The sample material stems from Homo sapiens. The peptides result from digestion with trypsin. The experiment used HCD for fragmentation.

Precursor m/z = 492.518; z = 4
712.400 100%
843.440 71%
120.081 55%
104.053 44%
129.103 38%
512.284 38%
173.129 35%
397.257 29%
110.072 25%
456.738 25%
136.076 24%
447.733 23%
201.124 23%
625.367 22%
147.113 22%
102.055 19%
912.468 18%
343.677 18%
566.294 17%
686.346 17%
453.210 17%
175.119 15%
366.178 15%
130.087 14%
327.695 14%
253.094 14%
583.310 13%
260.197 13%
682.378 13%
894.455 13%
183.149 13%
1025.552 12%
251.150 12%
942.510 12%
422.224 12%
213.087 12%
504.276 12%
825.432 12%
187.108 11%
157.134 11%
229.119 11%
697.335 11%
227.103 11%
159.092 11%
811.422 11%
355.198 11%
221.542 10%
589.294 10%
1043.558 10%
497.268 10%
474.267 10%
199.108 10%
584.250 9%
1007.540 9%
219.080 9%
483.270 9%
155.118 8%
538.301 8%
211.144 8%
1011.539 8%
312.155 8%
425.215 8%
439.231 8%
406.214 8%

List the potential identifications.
{"LPEKLDVETVMSIDHLK": "99%"}

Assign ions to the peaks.
147.113 (y1); 260.197 (y2); 397.257 (y3); 512.284 (y4); 625.367 (y5); 712.400 (y6); 843.440 (y7); 422.224 (y7++); 942.510 (y8); 1043.558 (y9); 211.144 (b2); 1025.552 (b9); 129.103 (y1-H2O); 130.087 (y1-NH3); 825.432 (y7-H2O); 1007.540 (b9-H2O); 504.276 (b9-H2O++); 183.149 (a2); 173.129 (int. TV-CO); 199.108 (int. PE-CO); 201.124 (int. TV); 219.080 (int. MS); 227.103 (int. PE); 229.119 (int. LD); 251.150 (int. HL); 253.094 (int. DH); 355.198 (int. PEK); 366.178 (int. IDH); 453.210 (int. SIDH); 583.310 (int. PEKLD); 682.378 (int. PEKLDV); 102.055 (imm(E)); 104.053 (imm(M)); 110.072 (imm(H))

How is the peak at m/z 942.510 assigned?
m/z 942.510: y8, the last 8 residues (VMSIDHLK), charge 1+.

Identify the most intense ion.
m/z 712.400 is assigned as y6, that is, the last 6 residues (SIDHLK), charge 1+.

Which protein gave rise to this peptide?
Protein TASOR (TASOR, Q9UK61), residues 387 to 403.